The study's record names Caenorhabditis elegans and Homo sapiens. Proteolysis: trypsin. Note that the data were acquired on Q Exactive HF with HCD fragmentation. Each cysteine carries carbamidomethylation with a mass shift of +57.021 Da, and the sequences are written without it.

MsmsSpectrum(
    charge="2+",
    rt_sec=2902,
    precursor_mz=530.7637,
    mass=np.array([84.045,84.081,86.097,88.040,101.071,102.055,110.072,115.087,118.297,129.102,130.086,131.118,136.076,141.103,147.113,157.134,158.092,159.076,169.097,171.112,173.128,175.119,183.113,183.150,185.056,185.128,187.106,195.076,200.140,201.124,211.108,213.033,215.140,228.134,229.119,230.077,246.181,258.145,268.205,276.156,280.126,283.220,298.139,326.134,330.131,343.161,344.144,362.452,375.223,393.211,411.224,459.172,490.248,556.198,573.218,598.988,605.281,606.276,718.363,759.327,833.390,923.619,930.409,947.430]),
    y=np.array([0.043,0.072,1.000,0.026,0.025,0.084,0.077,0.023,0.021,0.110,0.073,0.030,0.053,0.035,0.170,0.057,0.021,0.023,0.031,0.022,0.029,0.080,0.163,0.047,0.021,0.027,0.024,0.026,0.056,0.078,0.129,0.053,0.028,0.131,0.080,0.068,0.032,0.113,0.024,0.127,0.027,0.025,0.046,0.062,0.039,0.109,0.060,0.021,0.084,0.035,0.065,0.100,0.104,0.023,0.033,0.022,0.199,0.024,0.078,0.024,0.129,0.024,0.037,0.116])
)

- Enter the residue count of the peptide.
  Number of residues: 9.

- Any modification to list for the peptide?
  Nope.

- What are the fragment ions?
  {"E-H2O immonium": 84.045, "K-NH3 immonium": 84.081, "L/I immonium": 86.097, "D immonium": 88.040, "E immonium": 102.055, "y1-H2O": 129.102, "y1-NH3": 130.086, "y1": 147.113, "a2": 200.140, "internal-DI-CO": 201.124, "b2-NH3": 211.108, "b2": 228.134, "internal-DI": 229.119, "internal-ND": 230.077, "y2-H2O": 258.145, "y2": 276.156, "b3-NH3": 326.134, "internal-DDV": 330.131, "b3": 343.161, "internal-DID": 344.144, "y3": 375.223, "internal-DIDD": 459.172, "y4": 490.248, "y5": 605.281, "y6": 718.363, "y7": 833.390, "y8-NH3": 930.409, "y8": 947.430}

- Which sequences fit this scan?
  {"LNDIDDVEK": "99%"}

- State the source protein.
  Inorganic pyrophosphatase 1 (pyp-1, Q18680, Caenorhabditis elegans), residues 312 to 320.